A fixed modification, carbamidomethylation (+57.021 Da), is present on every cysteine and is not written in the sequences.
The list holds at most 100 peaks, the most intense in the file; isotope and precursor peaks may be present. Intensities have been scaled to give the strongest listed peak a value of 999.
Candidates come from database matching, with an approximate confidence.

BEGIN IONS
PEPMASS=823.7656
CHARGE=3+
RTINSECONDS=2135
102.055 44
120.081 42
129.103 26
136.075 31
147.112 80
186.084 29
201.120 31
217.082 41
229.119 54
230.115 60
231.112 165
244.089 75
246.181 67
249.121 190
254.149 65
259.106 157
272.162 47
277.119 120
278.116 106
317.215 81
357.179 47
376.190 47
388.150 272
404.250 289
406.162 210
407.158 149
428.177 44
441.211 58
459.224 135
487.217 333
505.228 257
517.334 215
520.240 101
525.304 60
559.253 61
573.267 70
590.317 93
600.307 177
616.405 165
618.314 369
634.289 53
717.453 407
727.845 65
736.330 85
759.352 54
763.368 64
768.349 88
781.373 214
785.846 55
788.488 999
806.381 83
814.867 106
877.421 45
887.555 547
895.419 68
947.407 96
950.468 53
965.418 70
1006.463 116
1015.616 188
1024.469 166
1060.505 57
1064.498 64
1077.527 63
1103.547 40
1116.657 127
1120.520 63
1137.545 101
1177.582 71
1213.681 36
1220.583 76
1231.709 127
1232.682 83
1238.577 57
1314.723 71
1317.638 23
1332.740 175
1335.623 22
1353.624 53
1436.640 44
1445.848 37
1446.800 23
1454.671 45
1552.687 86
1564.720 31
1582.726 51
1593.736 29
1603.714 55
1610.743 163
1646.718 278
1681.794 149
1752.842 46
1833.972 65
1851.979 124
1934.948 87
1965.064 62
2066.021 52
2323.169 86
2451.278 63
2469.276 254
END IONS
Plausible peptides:
1) EFEVIYNELTDTQVATVISAVK | 99%
Modifications: none
Chemical formula: C111H177N25O38
Error: +2.6 ppm
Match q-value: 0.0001
Observed mass: 2468.275 Da
Marked peaks: 788.488 y8 | 887.555 y9 | 717.453 y7 | 618.314 b5 | 487.217 b4-H2O | 404.250 y4 | 388.150 b3-H2O | 505.228 b4 | 2469.276 precursor | 517.334 y5 | 781.373 b6 | 406.162 b3 | 249.121 a2 | 1015.616 y10 | 600.307 b5-H2O | 1332.740 y13 | 1024.469 b8 | 616.405 y6 | 259.106 b2-H2O | 1681.794 b14 | 407.158 int. YNE | 1116.657 y11 | 1851.979 y17 | 277.119 b2 | 1006.463 b8-H2O | 278.116 int. YN | 520.240 int. IYNE | 1137.545 b9 | 590.317 a5 | 1934.948 b17-H2O | 2323.169 b21 | 317.215 y3 | 147.112 y1 | 1220.583 b10-H2O | 1314.723 y13-H2O | 895.419 b7 | 246.181 y2 | 254.149 int. VAT-H2O | 1833.972 y17-H2O | 763.368 b6-H2O | 1120.520 b9-NH3 | 1965.064 y18 | 230.115 int. TQ | 1238.577 b10 | 229.119 int. EV | 1353.624 b11 | 2066.021 b18 | 1582.726 b13 | 357.179 int. NEL | 272.162 int. VAT | 1752.842 b15 | 877.421 b7-H2O | 1454.671 b12 | 102.055 a1 | 1436.640 b12-H2O | 120.081 immonium F | 217.082 int. TD | 1213.681 y12-H2O | 136.075 immonium Y | 1564.720 b13-H2O | 129.103 y1-H2O | 1335.623 b11-H2O

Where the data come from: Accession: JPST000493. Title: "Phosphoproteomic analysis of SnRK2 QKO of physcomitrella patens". Proteins were proteolysed with trypsin. What were the spectra measured on? TripleTOF 5600.